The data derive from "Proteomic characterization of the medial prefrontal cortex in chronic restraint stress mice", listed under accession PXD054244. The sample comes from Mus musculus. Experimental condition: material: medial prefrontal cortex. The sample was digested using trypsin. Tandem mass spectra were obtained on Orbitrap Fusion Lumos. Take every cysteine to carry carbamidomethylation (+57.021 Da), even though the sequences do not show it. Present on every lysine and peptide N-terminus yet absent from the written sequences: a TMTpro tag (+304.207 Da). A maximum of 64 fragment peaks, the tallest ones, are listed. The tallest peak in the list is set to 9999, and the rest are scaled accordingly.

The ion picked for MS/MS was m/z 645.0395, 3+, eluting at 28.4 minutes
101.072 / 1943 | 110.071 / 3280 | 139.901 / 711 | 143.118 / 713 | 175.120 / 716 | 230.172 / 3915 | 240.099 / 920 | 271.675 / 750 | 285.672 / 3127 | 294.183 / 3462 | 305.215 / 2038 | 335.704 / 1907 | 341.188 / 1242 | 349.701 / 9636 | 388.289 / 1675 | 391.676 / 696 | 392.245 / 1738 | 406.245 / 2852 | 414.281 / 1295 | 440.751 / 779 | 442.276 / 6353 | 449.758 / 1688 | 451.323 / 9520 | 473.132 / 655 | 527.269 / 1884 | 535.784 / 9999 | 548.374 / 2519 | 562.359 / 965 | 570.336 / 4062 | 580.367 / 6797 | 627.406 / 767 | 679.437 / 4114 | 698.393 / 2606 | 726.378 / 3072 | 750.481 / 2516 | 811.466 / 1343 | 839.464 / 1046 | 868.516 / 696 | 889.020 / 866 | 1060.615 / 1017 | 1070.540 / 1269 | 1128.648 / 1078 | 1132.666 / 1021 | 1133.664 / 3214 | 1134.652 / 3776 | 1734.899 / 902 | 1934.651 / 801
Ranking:
#1 HQQLSGDLAVEK: confident, 99%
Modified residues: only the fixed ones; Chemical formula: C72[13C]14H143N19[15N]4O26; Cleavages seen: 10 of 11; Protein's organism: Mus musculus; Measured neutral mass: 1932.097 Da; Residues the ladder does not order: G6-D7
Assigned peaks: imm. Q (101.072), imm. H (110.071), b2++ (285.672), whole tag (305.215), b3-NH3++ (341.188), b3++ (349.701), b4++ (406.245), a1 (414.281), b5-H2O++ (440.751), b1 (442.276), b5++ (449.758), y1 (451.323), b7-NH3++ (527.269), b7++ (535.784), y2-H2O (562.359), b2 (570.336), y2 (580.367), y3 (679.437), b3 (698.393), y4 (750.481)